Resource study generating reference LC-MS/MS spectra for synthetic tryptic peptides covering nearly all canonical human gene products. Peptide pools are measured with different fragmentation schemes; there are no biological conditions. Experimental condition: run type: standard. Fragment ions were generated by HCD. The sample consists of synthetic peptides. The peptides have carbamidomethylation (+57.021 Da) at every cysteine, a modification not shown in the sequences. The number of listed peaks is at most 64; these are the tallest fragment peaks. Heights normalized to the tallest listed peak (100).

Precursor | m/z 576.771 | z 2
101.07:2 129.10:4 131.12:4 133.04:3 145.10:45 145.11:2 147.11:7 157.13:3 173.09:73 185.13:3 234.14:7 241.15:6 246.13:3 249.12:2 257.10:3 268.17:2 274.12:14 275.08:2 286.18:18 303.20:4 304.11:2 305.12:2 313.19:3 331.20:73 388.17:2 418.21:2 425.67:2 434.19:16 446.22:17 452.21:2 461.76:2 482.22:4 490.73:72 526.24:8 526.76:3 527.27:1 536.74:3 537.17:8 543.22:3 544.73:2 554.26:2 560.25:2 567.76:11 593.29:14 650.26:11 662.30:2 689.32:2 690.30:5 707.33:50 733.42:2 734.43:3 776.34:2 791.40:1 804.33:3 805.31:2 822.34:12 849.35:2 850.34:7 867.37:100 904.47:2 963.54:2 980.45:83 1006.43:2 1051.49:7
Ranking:
1. TALCNFDPSK (prob. 0.99)
Chemical formula: C49H77N13O17S
Calculated monoisotopic mass: 1151.5281 Da
Measured neutral mass: 1151.527 Da
Ion assignments:
m/z 147.11: y1
m/z 234.14: y2
m/z 331.20: y3
m/z 593.29: y5
m/z 707.33: y6
m/z 867.37: y7
m/z 434.19: y7²⁺
m/z 980.45: y8
m/z 490.73: y8²⁺
m/z 1051.49: y9
m/z 526.24: y9²⁺
m/z 173.09: b2
m/z 286.18: b3
m/z 560.25: b5
m/z 822.34: b7
m/z 1006.43: b9
m/z 129.10: y1-H2O
m/z 313.19: y3-H2O
m/z 689.32: y6-H2O
m/z 849.35: y7-H2O
m/z 850.34: y7-NH3
m/z 425.67: y7-NH3²⁺
m/z 482.22: y8-NH3²⁺
m/z 268.17: b3-H2O
m/z 543.22: b5-NH3
m/z 804.33: b7-H2O
m/z 805.31: b7-NH3
m/z 145.10: a2
m/z 567.76: p-H2O²⁺
m/z 157.13: internal-AL-CO
m/z 185.13: internal-AL
m/z 246.13: internal-LC-CO
m/z 274.12: internal-LC
m/z 275.08: internal-CN
m/z 388.17: internal-LCN
m/z 537.17: internal-CNFD
m/z 133.04: imm(C(cam))